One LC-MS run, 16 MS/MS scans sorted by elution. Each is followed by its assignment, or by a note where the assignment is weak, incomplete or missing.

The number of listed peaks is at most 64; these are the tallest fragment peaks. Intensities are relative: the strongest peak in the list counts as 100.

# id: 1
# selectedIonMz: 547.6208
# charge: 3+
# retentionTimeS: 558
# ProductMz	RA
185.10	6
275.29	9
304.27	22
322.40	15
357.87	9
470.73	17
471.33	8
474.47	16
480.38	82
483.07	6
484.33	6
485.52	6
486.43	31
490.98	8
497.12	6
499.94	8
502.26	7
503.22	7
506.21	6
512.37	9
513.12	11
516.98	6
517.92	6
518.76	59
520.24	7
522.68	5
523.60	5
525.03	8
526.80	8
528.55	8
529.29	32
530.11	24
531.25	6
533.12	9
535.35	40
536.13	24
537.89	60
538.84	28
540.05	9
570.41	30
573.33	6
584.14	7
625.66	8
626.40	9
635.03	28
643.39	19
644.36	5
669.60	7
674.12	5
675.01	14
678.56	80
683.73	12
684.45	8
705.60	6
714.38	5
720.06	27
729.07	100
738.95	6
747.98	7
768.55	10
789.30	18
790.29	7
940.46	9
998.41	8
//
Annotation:
* 729.07 = y14++
* 678.56 = y13++
* 518.76 = y15+++
* 529.29 = y5-NH3+
* 486.43 = y14+++
* 570.41 = y11++
* 635.03 = y12++
* 720.06 = y14-H2O++
* 643.39 = y6+
* 470.73 = y9++
* 322.40 = y6++
* 675.01 = b14-H2O++
* 683.73 = b14++
* 768.55 = y15-H2O++
* 940.46 = y9+
* 357.87 = y7++
* 275.29 = y2+
* 499.94 = b10++
* 998.41 = b10+
* 502.26 = b5+
* 747.98 = b15++
* 185.10 = b2+
* 573.33 = b6+
* 714.38 = y7+
* 644.36 = y6+ isotope
Leading candidate: SPTSEAKPEAPAAEKK
Confidence: 99%
Modifications: none
Chemical formula: C70H117N19O26
Calculated mass: 1639.8417 Da
Measured neutral mass: 1639.841 Da

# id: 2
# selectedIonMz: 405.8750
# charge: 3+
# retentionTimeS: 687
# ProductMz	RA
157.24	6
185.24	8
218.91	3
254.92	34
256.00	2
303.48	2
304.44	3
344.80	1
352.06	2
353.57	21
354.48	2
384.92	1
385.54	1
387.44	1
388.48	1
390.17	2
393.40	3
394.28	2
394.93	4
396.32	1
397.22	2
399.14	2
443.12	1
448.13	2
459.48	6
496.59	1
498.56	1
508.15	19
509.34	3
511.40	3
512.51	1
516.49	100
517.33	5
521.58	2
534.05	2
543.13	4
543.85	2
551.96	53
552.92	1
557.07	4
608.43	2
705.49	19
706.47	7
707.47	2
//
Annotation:
* 516.49 = y8++
* 551.96 = y9++
* 508.15 = y8-NH3++
* 185.24 = b2+
* 459.48 = y7++
* 394.93 = y6++
* 304.44 = y2+
Leading candidate: LANERDNVER
Confidence: 99%
Modifications: none
Chemical formula: C48H82N18O19
Calculated mass: 1214.6004 Da
Measured neutral mass: 1214.603 Da

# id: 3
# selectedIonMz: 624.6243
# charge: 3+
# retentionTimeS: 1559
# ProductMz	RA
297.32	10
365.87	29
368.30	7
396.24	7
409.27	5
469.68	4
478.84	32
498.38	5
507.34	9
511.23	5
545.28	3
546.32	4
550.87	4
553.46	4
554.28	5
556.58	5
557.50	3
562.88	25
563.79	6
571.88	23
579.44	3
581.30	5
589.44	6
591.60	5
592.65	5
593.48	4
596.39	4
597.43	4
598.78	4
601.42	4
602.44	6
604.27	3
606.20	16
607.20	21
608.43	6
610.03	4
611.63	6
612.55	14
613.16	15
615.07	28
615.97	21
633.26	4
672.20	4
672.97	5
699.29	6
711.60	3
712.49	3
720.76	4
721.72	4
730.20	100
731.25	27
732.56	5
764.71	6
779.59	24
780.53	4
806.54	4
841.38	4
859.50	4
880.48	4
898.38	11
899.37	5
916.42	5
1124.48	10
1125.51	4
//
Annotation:
* 730.20 = y7+ or y14++
* 478.84 = y9++
* 365.87 = y7++
* 562.88 = b11-H2O++ or y16+++
* 779.59 = y15++
* 571.88 = b11++
* 898.38 = b9-H2O+
* 1124.48 = b11-H2O+
* 507.34 = b10++ or y10++
* 396.24 = b4-H2O+
* 899.37 = b9-H2O+ isotope
* 916.42 = b9+
* 511.23 = b5-H2O+
* 550.87 = y11++
* 546.32 = y5+
* 633.26 = y6+
Leading candidate: EGQVDKDSGPEPSGVQDK
Confidence: 99%
Modifications: none
Chemical formula: C76H122N22O33
Calculated mass: 1870.8545 Da
Measured neutral mass: 1870.851 Da

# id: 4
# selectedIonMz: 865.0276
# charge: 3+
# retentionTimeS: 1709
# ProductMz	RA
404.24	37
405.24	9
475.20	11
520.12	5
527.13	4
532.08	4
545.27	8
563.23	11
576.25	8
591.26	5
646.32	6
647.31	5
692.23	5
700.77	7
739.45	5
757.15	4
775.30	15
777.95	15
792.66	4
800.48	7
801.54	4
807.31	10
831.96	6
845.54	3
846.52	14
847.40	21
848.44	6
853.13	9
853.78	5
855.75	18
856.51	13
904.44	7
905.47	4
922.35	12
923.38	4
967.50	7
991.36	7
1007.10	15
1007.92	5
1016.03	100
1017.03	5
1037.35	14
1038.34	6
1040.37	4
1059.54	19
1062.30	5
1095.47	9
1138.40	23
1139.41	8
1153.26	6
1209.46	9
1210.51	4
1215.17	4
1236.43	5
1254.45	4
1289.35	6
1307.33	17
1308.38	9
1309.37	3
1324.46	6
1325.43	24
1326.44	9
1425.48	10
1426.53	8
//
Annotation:
* 1016.03 = y20++
* 404.24 = y3+
* 1138.40 = y23++
* 1059.54 = y21++
* 775.30 = y6+
* 1007.10 = y20-H2O++
* 563.23 = b6+
* 545.27 = b6-H2O+
* 991.36 = y8+
* 904.44 = y7+
* 831.96 = y16++
* 905.47 = y7+ isotope
* 1215.17 = b25-H2O++
* 845.54 = b19++
Leading candidate: SETSASPPSSNAGDGGEASEDQQEQK
Confidence: 99%
Modifications: none
Chemical formula: C100H157N31O50
Calculated mass: 2592.0696 Da
Measured neutral mass: 2592.061 Da

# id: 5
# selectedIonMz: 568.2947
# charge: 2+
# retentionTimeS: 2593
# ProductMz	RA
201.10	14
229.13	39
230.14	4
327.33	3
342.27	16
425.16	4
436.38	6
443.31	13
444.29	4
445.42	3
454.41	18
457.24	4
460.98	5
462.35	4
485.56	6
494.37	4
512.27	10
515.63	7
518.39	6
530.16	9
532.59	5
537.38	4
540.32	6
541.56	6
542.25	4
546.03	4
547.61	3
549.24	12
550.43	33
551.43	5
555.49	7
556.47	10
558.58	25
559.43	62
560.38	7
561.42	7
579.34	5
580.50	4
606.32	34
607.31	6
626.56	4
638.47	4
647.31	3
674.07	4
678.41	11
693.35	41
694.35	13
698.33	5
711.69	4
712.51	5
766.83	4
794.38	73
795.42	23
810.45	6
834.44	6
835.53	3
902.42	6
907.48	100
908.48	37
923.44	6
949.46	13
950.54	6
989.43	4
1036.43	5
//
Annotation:
* 907.48 = y9+
* 794.38 = y8+
* 559.43 = prec-H2O++
* 693.35 = y7+
* 229.13 = b2+
* 908.48 = y9+ isotope
* 606.32 = y6+
* 795.42 = y8+ isotope
* 454.41 = y9++
* 342.27 = b3+
* 201.10 = a2+
* 443.31 = b4+
* 694.35 = y7+ isotope
* 549.24 = y5+
* 512.27 = b5-H2O+
* 530.16 = b5+
* 607.31 = y6+ isotope
* 902.42 = b9+
* 1036.43 = y10+
* 462.35 = y4+
* 989.43 = b10+
* 425.16 = b4-H2O+
Leading candidate: VEITSGSDLSK
Confidence: 99%
Modifications: none
Chemical formula: C47H82N12O20
Calculated mass: 1134.5768 Da
Measured neutral mass: 1134.575 Da

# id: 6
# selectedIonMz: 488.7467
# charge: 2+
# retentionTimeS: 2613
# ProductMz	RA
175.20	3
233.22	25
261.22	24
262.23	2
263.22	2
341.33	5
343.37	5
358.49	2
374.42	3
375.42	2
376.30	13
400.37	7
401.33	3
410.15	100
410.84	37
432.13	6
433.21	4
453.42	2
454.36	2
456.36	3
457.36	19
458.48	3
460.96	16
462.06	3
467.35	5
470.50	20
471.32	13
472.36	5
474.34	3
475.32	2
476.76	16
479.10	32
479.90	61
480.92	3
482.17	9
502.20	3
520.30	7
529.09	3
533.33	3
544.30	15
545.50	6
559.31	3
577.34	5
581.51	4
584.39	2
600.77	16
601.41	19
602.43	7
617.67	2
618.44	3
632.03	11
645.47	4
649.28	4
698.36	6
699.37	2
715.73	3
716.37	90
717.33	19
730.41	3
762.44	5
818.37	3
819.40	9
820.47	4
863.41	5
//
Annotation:
* 716.37 = y8+
* 479.90 = prec-H2O++
* 233.22 = a2+
* 261.22 = b2+
* 457.36 = y5+
* 601.41 = y7+
* 717.33 = y8+ isotope
* 544.30 = y6+
* 376.30 = b3+
* 602.43 = y7+ isotope
* 400.37 = y4+
* 520.30 = b5+
* 545.50 = y6+ isotope
* 698.36 = y8-H2O+
* 863.41 = y9+
* 343.37 = y3+
* 577.34 = b6+
* 175.20 = y1+
* 458.48 = y5+ isotope
* 401.33 = y4+ isotope
* 559.31 = b6-H2O+
* 584.39 = y7-NH3+
Leading candidate: LFDGSGGPAR
Confidence: 70%
Also possible: IFDGSGGPAR - 25%
Measured neutral mass: 975.479 Da

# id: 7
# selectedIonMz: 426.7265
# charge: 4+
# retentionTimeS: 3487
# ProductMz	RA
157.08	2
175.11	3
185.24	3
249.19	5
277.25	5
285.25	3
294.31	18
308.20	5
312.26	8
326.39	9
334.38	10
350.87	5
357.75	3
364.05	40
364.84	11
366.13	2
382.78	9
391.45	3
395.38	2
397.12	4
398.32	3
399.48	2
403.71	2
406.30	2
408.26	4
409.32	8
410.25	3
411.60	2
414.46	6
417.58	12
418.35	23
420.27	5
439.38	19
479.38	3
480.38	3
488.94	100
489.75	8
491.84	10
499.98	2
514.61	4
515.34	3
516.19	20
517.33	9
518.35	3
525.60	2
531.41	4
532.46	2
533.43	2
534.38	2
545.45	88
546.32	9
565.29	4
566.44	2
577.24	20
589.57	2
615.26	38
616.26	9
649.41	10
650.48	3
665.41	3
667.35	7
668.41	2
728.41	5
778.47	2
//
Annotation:
* 488.94 = y8++
* 545.45 = y9++
* 364.05 = y9+++
* 615.26 = b5+
* 516.19 = b4+
* 439.38 = y7++
* 294.31 = y2-H2O+
* 517.33 = b4+ isotope
* 326.39 = y8+++
* 616.26 = b5+ isotope
* 382.78 = y6++
* 312.26 = y2+
* 728.41 = b6+
* 175.11 = y1+
* 157.08 = y1-H2O+
Leading candidate: DRDEVIVLHVTDHR
Confidence: 99%
Modifications: none
Chemical formula: C72H118N24O24
Calculated mass: 1702.8751 Da
Measured neutral mass: 1702.877 Da

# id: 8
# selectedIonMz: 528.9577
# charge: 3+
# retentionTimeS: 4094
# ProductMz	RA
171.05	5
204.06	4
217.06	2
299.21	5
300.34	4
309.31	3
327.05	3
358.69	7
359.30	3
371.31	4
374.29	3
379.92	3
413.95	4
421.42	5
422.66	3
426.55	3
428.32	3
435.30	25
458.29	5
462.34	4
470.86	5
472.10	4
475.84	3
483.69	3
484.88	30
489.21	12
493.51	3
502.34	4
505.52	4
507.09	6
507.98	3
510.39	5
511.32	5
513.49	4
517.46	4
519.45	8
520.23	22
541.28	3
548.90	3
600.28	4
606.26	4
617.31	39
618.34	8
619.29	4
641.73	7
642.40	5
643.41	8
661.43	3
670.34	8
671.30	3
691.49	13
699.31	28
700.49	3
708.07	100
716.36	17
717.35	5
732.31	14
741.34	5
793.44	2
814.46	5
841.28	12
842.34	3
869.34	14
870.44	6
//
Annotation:
* 708.07 = y13++
* 617.31 = y6+
* 484.88 = b9++
* 435.30 = b8++
* 716.36 = y7+
* 869.34 = b8+
* 691.49 = b13++
* 489.21 = y5+
* 670.34 = b6+
* 643.41 = y12++
* 618.34 = y6+ isotope
* 358.69 = y7++
* 870.44 = b8+ isotope
* 717.35 = y7+ isotope
* 741.34 = b7+
* 171.05 = b2+
* 458.29 = y9++
* 600.28 = y6-NH3+
* 606.26 = b11++
* 204.06 = y2+
* 671.30 = b6+ isotope
* 374.29 = y4+
* 541.28 = b5+
Leading candidate: AVEKIEAQVQDAVGK
Confidence: 99%
Modifications: none
Chemical formula: C68H117N19O24
Calculated mass: 1583.8519 Da
Measured neutral mass: 1583.851 Da

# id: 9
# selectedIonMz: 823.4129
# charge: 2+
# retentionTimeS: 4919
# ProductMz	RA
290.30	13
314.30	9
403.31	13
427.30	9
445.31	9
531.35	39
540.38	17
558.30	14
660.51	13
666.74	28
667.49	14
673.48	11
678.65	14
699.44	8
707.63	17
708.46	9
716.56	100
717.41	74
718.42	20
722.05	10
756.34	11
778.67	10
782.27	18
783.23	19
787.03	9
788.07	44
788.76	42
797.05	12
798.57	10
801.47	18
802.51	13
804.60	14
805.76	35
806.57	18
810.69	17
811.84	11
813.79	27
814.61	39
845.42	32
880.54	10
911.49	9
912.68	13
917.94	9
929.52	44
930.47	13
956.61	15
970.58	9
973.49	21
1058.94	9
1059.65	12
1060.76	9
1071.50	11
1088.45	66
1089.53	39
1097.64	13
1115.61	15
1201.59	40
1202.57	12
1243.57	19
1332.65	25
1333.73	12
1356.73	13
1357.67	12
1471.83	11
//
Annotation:
* 716.56 = y12++
* 717.41 = y6+
* 1088.45 = y9+
* 929.52 = b8+
* 1201.59 = y10+
* 1089.53 = y9+ isotope
* 531.35 = y4+
* 814.61 = prec-H2O++
* 845.42 = y7+
* 1332.65 = y11+
* 973.49 = y8+
* 718.42 = y6+ isotope
* 1243.57 = b11+
* 801.47 = b7+
* 540.38 = b5-H2O+
* 1115.61 = b10+
* 558.30 = b5+
* 1097.64 = b10-H2O+
* 403.31 = y3+
* 930.47 = b8+ isotope
* 1356.73 = b12+
* 290.30 = y2+
* 1202.57 = y10+ isotope
* 1333.73 = y11+ isotope
* 1357.67 = b12+ isotope
* 1471.83 = b13+
* 673.48 = b6+
* 1071.50 = y9-NH3+
* 427.30 = b4-H2O+
* 314.30 = b3+
* 911.49 = b8-H2O+
* 445.31 = b4+
Leading candidate: TIVMLDQQGEQLDR
Confidence: 99%
Modifications: none
Chemical formula: C68H116N20O25S
Calculated mass: 1644.8141 Da
Measured neutral mass: 1644.811 Da

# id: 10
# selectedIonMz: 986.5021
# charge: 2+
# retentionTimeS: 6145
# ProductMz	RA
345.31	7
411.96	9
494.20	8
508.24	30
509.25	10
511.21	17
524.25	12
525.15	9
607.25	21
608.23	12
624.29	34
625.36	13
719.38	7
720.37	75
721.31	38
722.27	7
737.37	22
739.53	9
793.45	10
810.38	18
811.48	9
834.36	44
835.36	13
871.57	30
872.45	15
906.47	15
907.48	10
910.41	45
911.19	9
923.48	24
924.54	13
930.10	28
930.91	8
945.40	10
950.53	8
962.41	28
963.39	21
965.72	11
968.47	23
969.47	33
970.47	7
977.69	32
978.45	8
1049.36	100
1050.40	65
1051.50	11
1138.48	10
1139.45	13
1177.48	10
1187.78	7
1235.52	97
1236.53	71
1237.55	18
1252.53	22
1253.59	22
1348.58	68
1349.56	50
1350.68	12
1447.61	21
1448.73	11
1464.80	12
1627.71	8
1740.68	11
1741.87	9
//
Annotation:
* 1049.36 = y9+
* 1235.52 = y10+
* 720.37 = y6+
* 1236.53 = y10+ isotope
* 1348.58 = y11+
* 1050.40 = y9+ isotope
* 834.36 = y7+
* 721.31 = y6+ isotope
* 624.29 = b6+
* 977.69 = prec-H2O++
* 508.24 = y4+
* 930.10 = y16++
* 962.41 = y8+
* 923.48 = b8+
* 1252.53 = b11+
* 1253.59 = b11+ isotope
* 737.37 = b7+
* 1447.61 = y12+ or b13-NH3+
* 963.39 = y8+ isotope
* 607.25 = b6-NH3+
* 906.47 = b8-NH3+
* 625.36 = b6+ isotope
* 835.36 = y7+ isotope
* 924.54 = b8+ isotope
* 1464.80 = b13+
* 1740.68 = b15+
* 509.25 = y4+ isotope
* 907.48 = b8-NH3+ isotope
* 1138.48 = b10+
* 945.40 = y8-NH3+
* 1741.87 = b15+ isotope
* 1627.71 = b14+
* 345.31 = y3+
* 719.38 = b7-H2O+
Leading candidate: IPANEVLWSQNPDYIGR
Confidence: 99%
Modifications: none
Chemical formula: C89H134N24O27
Calculated mass: 1970.9850 Da
Measured neutral mass: 1970.990 Da

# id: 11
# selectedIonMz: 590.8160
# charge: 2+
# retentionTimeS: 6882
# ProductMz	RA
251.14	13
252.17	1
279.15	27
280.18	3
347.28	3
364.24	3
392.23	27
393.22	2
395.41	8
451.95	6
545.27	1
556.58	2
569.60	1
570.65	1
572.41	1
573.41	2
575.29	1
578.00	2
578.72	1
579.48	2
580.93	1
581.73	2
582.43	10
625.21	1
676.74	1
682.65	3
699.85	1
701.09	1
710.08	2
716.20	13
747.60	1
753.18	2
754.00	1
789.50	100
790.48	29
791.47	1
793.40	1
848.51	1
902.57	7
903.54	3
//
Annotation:
* 789.50 = y7+
* 790.48 = y7+ isotope
* 279.15 = b2+
* 392.23 = b3+
* 251.14 = a2+
* 395.41 = y7++
* 902.57 = y8+
* 451.95 = y8++
* 364.24 = a3+
* 903.54 = y8+ isotope
* 393.22 = b3+ isotope
* 579.48 = y5+
* 848.51 = b7+
Leading candidate: DYIPLFVGEK
Confidence: 90%
Modifications: none
Chemical formula: C57H85N11O16
Calculated mass: 1179.6176 Da
Measured neutral mass: 1179.617 Da

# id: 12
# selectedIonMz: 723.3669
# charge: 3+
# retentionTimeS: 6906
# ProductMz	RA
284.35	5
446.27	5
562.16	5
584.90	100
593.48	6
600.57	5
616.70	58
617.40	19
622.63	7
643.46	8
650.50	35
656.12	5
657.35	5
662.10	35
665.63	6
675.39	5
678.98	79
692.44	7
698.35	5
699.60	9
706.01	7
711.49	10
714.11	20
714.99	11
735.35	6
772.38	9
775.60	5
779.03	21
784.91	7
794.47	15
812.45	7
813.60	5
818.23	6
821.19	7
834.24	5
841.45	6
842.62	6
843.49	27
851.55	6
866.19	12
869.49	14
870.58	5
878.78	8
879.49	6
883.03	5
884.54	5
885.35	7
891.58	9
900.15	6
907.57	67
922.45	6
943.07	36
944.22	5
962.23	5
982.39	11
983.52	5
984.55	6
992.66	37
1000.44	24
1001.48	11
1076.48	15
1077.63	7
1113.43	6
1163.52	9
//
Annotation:
* 584.90 = y10++
* 678.98 = y12++
* 907.57 = y17++
* 992.66 = y19++
* 943.07 = y18++
* 662.10 = y19+++
* 650.50 = y11++
* 843.49 = y7+
* 1000.44 = b11+
* 779.03 = y14++
* 794.47 = b9-H2O+
* 869.49 = b10+
* 1001.48 = b11+ isotope
* 772.38 = b16-H2O++
* 878.78 = y16++
* 812.45 = b9+
* 735.35 = y13++
* 870.58 = b10+ isotope
* 284.35 = b3+
* 813.60 = b9+ isotope
Leading candidate: AIVAGAESLGMPPMVHGMFPR
Confidence: 99%
Modifications: none
Chemical formula: C96H154N26O25S3
Calculated mass: 2167.0741 Da
Measured neutral mass: 2167.079 Da

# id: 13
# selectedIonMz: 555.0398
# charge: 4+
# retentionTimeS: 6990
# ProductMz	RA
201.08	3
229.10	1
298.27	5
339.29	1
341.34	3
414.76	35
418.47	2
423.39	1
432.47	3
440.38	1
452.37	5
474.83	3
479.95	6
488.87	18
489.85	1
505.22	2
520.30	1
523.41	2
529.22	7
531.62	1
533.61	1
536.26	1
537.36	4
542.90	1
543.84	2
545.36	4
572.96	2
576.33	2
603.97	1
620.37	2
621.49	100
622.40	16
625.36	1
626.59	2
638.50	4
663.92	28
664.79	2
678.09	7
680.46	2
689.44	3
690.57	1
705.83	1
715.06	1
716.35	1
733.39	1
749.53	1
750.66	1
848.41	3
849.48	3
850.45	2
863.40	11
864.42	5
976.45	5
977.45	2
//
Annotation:
* 621.49 = y11++
* 414.76 = y11+++
* 663.92 = y17+++
* 488.87 = b8++
* 863.40 = b7+
* 678.09 = y12++
* 864.42 = b7+ isotope
* 976.45 = b8+
* 452.37 = y12+++
* 537.36 = b9++
* 201.08 = a2+
* 680.46 = y6+
* 523.41 = y9++
* 977.45 = b8+ isotope
Leading candidate: DLDKPFFLPVEHVM[Oxidation]SITGR
Confidence: 99%
Modifications: oxidation on M14
Chemical formula: C101H157N25O29S
Calculated mass: 2216.1300 Da
Measured neutral mass: 2216.130 Da

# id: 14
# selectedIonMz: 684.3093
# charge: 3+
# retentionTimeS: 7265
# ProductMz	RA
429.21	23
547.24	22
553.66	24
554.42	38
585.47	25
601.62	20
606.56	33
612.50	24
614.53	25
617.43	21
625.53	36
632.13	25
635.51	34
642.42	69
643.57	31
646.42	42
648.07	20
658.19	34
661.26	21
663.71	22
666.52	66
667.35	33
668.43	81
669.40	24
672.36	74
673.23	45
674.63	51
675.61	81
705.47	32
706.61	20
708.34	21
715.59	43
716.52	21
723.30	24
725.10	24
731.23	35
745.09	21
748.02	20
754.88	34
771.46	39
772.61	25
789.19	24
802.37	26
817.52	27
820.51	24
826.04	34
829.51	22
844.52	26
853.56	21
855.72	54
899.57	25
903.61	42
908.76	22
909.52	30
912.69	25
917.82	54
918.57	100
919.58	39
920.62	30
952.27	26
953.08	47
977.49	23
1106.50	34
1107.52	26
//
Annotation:
* 918.57 = y8+
* 642.42 = y6+
* 917.82 = y16++
* 953.08 = b17++
* 903.61 = b16++
* 771.46 = y7+
* 919.58 = y8+ isotope
* 625.53 = y11++
* 705.47 = b12++
* 643.57 = y6+ isotope
* 802.37 = b7+
* 585.47 = y5+
* 772.61 = y7+ isotope
* 429.21 = b4+
Leading candidate: SEPDEEDPFSFEGPEIVK
Confidence: 90%
Modifications: none
Chemical formula: C91H131N19O35
Calculated mass: 2049.9055 Da
Measured neutral mass: 2049.906 Da

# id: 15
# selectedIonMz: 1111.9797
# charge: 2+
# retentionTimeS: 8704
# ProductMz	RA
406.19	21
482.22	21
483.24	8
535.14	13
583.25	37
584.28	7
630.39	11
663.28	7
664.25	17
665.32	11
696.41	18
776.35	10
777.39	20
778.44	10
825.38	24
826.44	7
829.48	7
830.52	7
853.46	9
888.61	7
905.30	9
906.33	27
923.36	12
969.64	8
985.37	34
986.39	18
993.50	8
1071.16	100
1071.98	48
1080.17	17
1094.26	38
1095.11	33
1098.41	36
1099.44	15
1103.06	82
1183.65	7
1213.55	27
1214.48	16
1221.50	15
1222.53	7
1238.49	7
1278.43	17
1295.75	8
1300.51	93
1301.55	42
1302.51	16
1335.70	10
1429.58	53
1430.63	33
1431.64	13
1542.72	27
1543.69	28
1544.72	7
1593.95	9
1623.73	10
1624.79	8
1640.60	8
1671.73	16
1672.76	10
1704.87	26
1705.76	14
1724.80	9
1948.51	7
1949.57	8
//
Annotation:
* 1300.51 = y11+
* 1103.06 = prec-H2O++
* 1429.58 = y12+
* 1301.55 = y11+ isotope
* 583.25 = y5+
* 1098.41 = y9+
* 985.37 = y8+
* 1430.63 = y12+ isotope
* 1543.69 = y13+ isotope
* 1542.72 = y13+
* 906.33 = b7-NH3+
* 1213.55 = y10+
* 825.38 = y7+
* 406.19 = b3-NH3+
* 482.22 = y4+
* 777.39 = b6-NH3+
* 986.39 = y8+ isotope
* 696.41 = y6+
* 664.25 = b5-NH3+
* 1671.73 = y14+
* 1214.48 = y10+ isotope
* 1099.44 = y9+ isotope
* 1221.50 = b10-NH3+
* 535.14 = b4-NH3+
* 923.36 = b7+
* 1672.76 = y14+ isotope
* 776.35 = b6-H2O+
* 1623.73 = b13-NH3+
* 778.44 = b6-NH3+ isotope
* 905.30 = b7-H2O+
* 1624.79 = b13-NH3+ isotope
* 993.50 = b8-NH3+
* 1640.60 = b13+
* 483.24 = y4+ isotope
* 826.44 = y7+ isotope
* 584.28 = y5+ isotope
* 1222.53 = b10-NH3+ isotope
* 1238.49 = b10+
* 663.28 = b5-H2O+
Leading candidate: QM[Oxidation]FEELESDLC[Carbamidomethyl]EITGYDK
Confidence: 99%
Modifications: oxidation on M2 and carbamidomethylation on C11
Chemical formula: C94H143N21O37S2
Calculated mass: 2221.9395 Da
Measured neutral mass: 2221.945 Da

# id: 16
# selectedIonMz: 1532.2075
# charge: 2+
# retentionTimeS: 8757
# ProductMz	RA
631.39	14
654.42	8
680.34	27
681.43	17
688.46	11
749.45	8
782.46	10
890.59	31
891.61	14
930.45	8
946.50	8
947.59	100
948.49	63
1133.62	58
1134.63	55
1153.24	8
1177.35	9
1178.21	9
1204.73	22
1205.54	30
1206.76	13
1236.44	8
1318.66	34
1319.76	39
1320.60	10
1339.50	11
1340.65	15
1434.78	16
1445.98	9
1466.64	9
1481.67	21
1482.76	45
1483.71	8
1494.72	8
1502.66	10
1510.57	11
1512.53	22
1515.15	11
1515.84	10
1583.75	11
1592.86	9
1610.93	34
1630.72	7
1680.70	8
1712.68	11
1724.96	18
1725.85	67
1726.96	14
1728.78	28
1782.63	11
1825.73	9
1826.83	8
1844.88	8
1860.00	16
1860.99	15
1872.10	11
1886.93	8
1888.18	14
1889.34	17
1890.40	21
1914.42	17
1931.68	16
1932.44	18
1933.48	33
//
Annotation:
* 947.59 = y8+
* 1133.62 = y9+
* 1482.76 = y24++
* 1318.66 = y11+
* 890.59 = y7+
* 1728.78 = b14-NH3+
* 680.34 = y5+
* 1204.73 = y10+
* 1481.67 = y12+
* 1724.96 = y14+
* 1889.34 = y15+ isotope
* 1860.00 = b15+
* 1860.99 = b15+ isotope
* 1888.18 = y15+
* 891.61 = y7+ isotope
* 1339.50 = b11+
* 1592.86 = y13-NH3+
* 930.45 = b8-H2O+
* 654.42 = b6-H2O+
Leading candidate: VSEIENEFNNYDQYNAWGPIYQEIK
Confidence: 90%
Modifications: none
Chemical formula: C139H195N33O46
Calculated mass: 3062.3934 Da
Measured neutral mass: 3062.400 Da

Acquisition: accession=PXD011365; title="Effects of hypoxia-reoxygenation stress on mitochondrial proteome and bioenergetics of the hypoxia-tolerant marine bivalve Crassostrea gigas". This sample is of Magallana gigas origin. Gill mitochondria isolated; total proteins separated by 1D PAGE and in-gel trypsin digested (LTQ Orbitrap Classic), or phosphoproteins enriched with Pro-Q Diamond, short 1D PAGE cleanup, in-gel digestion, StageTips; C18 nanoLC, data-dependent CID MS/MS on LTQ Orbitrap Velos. Sample conditions: material: gill mitochondria; extract: phosphoprotein-enriched mitochondrial proteins. The protein sample was treated with trypsin for digestion. Precursor fragmentation: CID. Low-resolution MS/MS; allow 0.5 m/z on fragment masses.